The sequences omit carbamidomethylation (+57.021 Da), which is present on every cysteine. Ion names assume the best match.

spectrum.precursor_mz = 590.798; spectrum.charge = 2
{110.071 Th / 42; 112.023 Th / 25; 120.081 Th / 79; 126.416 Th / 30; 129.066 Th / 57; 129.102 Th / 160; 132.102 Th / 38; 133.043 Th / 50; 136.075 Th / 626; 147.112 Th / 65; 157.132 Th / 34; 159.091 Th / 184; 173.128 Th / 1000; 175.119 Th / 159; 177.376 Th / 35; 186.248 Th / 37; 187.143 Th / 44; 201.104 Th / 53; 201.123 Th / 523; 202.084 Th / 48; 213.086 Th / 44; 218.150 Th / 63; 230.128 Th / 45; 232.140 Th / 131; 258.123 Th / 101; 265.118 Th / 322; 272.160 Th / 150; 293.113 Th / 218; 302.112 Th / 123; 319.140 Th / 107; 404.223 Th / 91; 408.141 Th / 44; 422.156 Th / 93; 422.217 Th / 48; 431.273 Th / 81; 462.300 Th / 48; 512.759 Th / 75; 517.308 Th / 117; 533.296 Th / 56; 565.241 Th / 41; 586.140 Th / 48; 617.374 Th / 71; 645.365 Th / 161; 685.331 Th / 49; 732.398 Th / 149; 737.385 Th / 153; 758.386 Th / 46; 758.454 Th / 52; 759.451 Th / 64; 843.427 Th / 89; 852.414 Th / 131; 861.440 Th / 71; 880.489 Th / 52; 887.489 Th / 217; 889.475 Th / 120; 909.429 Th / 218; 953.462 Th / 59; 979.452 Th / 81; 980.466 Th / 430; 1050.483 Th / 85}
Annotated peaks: {"120.081": "F immonium", "129.102": "y1-H2O", "147.112": "y1", "173.128": "a2", "201.123": "b2", "218.150": "y2", "272.160": "b3", "533.296": "y5", "737.385": "y7", "852.414": "y8", "909.429": "y9", "980.466": "y10"}
Sequences that fit:
1) SLAGDGFDTVAK	0.99
Formula: C51H81N13O19 | Share of listed intensity explained: 40% | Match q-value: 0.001
Another precursor seems to contribute: YEELQITAGR, 2+, precursor 590.30. Ions: y1 175.119, y2 232.140, b2 293.113, y4 404.223, b3 422.156, y5 517.308, y6 645.365, y7 758.454, y8 887.489

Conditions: Sample source (organism): Arabidopsis thaliana. Sample details: genotype: PRR9:PRR9-GFP transgenic; material: seedlings; treatment: blue light 40 µmol m-2 s-1; time: 5 h blue light from ZT0 (ZT5); medium: MS medium with 3% sucrose; extract: GFP-Trap immunoprecipitation of PRR9-GFP, on-bead trypsin digest. The protein sample was treated with trypsin for digestion. Instrument = Orbitrap Fusion Lumos; fragmentation = HCD.